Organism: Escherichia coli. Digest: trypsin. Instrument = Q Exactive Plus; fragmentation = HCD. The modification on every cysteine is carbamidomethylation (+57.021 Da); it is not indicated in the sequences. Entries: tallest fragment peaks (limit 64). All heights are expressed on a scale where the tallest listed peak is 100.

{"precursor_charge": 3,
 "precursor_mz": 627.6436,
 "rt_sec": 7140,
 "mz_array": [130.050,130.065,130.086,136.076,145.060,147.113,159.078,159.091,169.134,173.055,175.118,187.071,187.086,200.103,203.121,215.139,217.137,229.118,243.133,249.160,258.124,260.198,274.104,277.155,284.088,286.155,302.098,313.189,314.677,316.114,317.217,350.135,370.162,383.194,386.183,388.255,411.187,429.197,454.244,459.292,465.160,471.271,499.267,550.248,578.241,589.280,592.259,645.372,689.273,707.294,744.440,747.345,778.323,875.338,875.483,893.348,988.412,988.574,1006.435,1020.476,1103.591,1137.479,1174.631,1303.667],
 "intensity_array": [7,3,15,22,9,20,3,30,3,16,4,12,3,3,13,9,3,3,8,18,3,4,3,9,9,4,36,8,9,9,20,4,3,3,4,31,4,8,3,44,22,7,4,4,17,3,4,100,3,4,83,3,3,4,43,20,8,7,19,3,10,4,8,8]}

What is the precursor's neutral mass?
Taking the proton mass 1.00728 off the m/z and then multiplying by 3 gives 1879.909 Da.

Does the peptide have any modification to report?
None.

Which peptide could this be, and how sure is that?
{"DGEYIEADLMVWAAGIK": "99%"}

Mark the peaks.
  130.086 y(1)-NH3
  136.076 imm Y
  145.060 a(2)
  147.113 y(1)
  159.078 internal GE-CO
  159.091 imm W
  173.055 b(2)
  187.071 internal GE
  200.103 internal AAG
  215.139 internal IE-CO
  229.118 internal DL
  243.133 internal IE
  249.160 internal YI-CO
  258.124 internal WA
  260.198 y(2)
  274.104 a(3)
  277.155 internal YI
  284.088 b(3)-H2O
  286.155 internal VW
  302.098 b(3)
  313.189 internal AAGI
  314.677 y(6)-NH3^2
  316.114 internal EAD
  317.217 y(3)
  350.135 internal GEY
  386.183 internal WAAG
  388.255 y(4)
  429.197 internal IEAD
  459.292 y(5)
  465.160 b(4)
  550.248 a(5)
  578.241 b(5)
  645.372 y(6)
  689.273 b(6)-H2O
  707.294 b(6)
  744.440 y(7)
  778.323 b(7)
  875.338 b(8)-H2O
  875.483 y(8)
  893.348 b(8)
  988.412 b(9)-H2O
  988.574 y(9)
  1006.435 b(9)
  1103.591 y(10)
  1137.479 b(10)
  1174.631 y(11)
  1303.667 y(12)

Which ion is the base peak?
Ion: y(6). m/z: 645.372. Corresponds to the last 6 residues (WAAGIK), charge 1+.

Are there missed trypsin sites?
Missed sites: 0.

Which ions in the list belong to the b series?
b2, b3, b4, b5, b6, b7, b8, b9 and b10.